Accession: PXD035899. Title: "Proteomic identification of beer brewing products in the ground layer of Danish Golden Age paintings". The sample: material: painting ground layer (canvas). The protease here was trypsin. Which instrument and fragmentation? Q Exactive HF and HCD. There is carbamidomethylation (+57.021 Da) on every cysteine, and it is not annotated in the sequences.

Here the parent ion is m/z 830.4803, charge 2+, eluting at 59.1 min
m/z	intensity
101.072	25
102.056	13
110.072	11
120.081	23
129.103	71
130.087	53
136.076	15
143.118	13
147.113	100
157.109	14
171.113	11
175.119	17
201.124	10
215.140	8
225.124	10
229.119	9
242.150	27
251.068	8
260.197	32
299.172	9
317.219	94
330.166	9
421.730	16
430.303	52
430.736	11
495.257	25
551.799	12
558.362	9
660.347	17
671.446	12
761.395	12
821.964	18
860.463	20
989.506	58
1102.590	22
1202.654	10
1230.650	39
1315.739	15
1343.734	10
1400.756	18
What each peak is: nothing assigned
Proposed sequence: unassigned